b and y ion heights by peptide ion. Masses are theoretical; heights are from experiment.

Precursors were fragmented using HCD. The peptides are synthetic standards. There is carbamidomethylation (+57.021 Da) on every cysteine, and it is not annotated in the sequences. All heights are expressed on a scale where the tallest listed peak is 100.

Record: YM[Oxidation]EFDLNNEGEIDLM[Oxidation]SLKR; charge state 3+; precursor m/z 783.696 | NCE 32
175.119	46	y1
303.214	19	y2
311.106	100	b2
325.686	3	y5++
382.228	16	y6++
416.298	10	y3
439.742	12	y7++
440.149	56	b3
496.284	22	y8++
503.330	36	y4
560.805	6	y9++
587.217	15	b4
589.316	21	y10++
650.365	30	y5
653.837	11	y11++
702.244	27	b5
710.859	19	y12++
763.449	46	y6
767.880	30	y13++
815.328	12	b6
824.422	33	y14++
878.476	88	y7
881.936	36	y15++
929.371	10	b7
955.470	29	y16++
991.560	51	y8
1019.991	46	y17++
1043.414	5	b8
1093.509	8	y18++
1120.603	15	y9
1177.625	80	y10
1306.667	20	y11
1420.710	15	y12
1534.753	8	y13

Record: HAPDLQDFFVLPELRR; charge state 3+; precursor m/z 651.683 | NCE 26
175.119	1	y1
209.103	38	b2
222.656	1	y3++
335.703	1	y5++
392.245	1	y6++
421.183	1	b4
462.714	1	b8++
536.248	1	b9++
585.783	1	b10++
588.848	6	y9++
646.362	2	y10++
670.399	3	y5
710.391	1	y11++
766.933	7	y12++
777.353	2	b7
783.484	1	y6
824.446	1	y13++
872.973	100	y14++
882.552	1	y7
889.965	1	b15++
908.491	11	y15++
924.421	1	b8
1071.489	1	b9
1170.558	1	b10
1176.689	1	y9
1283.642	1	b11

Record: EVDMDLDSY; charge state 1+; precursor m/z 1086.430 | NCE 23
182.081	1	y1
229.118	9	b2
269.113	5	y2
344.145	31	b3
384.140	5	y3
475.186	39	b4
497.224	9	y4
590.213	100	b5
612.251	14	y5
703.297	73	b6
743.292	12	y6
818.324	82	b7
858.319	14	y7
905.356	61	b8
957.387	1	y8

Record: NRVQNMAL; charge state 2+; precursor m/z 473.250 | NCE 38
132.102	41	y1
203.139	9	y2
249.643	4	b4++
271.151	9	b2
306.664	5	b5++
370.220	5	b3
372.185	3	b6++
498.278	20	b4
612.321	100	b5
743.362	18	b6
814.399	5	b7

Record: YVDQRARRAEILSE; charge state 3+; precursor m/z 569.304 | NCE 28
148.060	74	y1
235.092	100	y2
263.139	13	b2
348.177	7	y3
378.166	14	b3
445.236	3	b7++
461.261	3	y4
522.793	5	y9++
523.286	12	b8++
558.805	7	b9++
600.844	4	y10++
623.326	24	b10++
662.326	2	b5
664.873	32	y11++
679.868	13	b11++
722.387	47	y12++
736.410	45	b12++
771.921	38	y13++
779.926	14	b13++
817.441	3	y7

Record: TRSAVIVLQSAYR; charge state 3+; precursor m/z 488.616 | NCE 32
175.119	11	y1
258.156	1	b2
312.659	1	y5++
314.692	3	b6++
338.182	7	y2
364.227	3	b7++
369.201	2	y6++
409.219	13	y3
416.225	5	b4
496.251	61	y4
515.294	52	b5
624.310	73	y5
628.378	100	b6
727.446	72	b7
737.394	50	y6
836.462	14	y7
840.530	11	b8
949.547	1	y8

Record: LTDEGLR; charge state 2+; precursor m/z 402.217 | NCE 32
175.119	18	y1
215.139	12	b2
288.203	2	y2
330.166	1	b3
345.224	34	y3
345.674	1	y6++
474.267	71	y4
516.230	1	b5
589.294	100	y5
690.342	95	y6

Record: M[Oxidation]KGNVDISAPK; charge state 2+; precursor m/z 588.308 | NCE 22
147.113	1	y1
244.166	74	y2
276.138	52	b2
315.203	11	y3
333.159	7	b3
402.235	14	y4
447.202	6	b4
514.790	7	y10++
515.319	37	y5
546.270	10	b5
630.346	21	y6
661.297	35	b6
729.414	11	y7
774.381	8	b7
843.457	13	y8
861.413	9	b8
900.479	100	y9
932.451	47	b9
1028.573	6	y10

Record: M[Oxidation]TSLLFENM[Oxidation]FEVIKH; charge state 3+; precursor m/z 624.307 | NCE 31
156.077	100	y1
248.666	2	y4++
249.090	47	b2
284.172	32	y2
336.122	7	b3
386.721	6	y6++
397.256	19	y3
449.206	7	b4
460.239	7	y7++
496.324	18	y4
517.260	19	y8++
562.291	8	b5
581.782	17	y9++
625.367	18	y5
655.316	55	y10++
709.359	4	b6
711.858	41	y11++
768.400	12	y12++
772.435	28	y6
811.916	16	y13++
838.401	4	b7
862.440	9	y14++
919.471	7	y7
952.444	5	b8
1033.514	13	y8
1162.556	11	y9
1309.625	10	y10

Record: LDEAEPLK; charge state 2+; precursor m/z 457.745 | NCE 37
147.113	28	y1
229.118	17	b2
260.197	16	y2
357.250	100	y3
358.161	2	b3
429.198	1	b4
486.292	5	y4
557.329	10	y5
655.293	1	b6
686.372	16	y6
801.399	24	y7

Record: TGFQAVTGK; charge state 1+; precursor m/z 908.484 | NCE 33
147.113	7	y1
204.134	12	y2
305.182	56	y3
306.145	17	b3
404.250	50	y4
434.203	40	b4
475.287	49	y5
505.241	100	b5
603.346	13	y6
604.309	45	b6
705.357	9	b7
750.414	12	y7

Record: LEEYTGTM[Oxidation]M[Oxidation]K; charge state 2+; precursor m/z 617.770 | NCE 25
147.113	3	y1
243.134	100	b2
294.148	7	y2
350.654	5	y6++
372.177	41	b3
432.186	3	y7++
441.184	9	y3
496.707	7	y8++
535.240	12	b4
542.231	9	y4
561.228	6	y9++
599.253	49	y5
636.288	15	b5
693.309	1	b6
700.300	58	y6
794.357	1	b7
863.364	50	y7
941.392	1	b8
992.406	82	y8
1088.427	1	b9
1121.449	11	y9

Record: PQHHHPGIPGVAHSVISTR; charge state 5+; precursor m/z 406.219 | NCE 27
175.119	36	y1
226.119	18	b2
276.167	13	y2
319.151	27	b5++
363.199	74	y3
375.212	46	y11+++
396.188	100	b7++
400.225	27	y7++
435.743	26	y8++
452.730	96	b8++
455.902	12	b13+++
476.283	32	y4
484.913	23	b14+++
500.236	12	b4
513.788	58	y10++
529.768	11	b10++
562.315	56	y11++
575.351	16	y5
614.820	19	b12++
637.295	24	b5
662.383	38	y6
799.442	19	y7
870.479	10	y8
904.454	9	b8

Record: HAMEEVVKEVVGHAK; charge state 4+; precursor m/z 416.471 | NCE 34
147.113	100	y1
209.103	100	b2
218.150	38	y2
340.144	30	b3
355.209	13	y3
412.230	91	y4
434.256	39	y8++
469.186	55	b4
511.299	54	y5
527.255	33	b9++
576.790	20	b10++
597.846	13	y11++
598.229	75	b5
610.367	23	y6
697.297	46	b6
739.410	56	y7
796.366	24	b7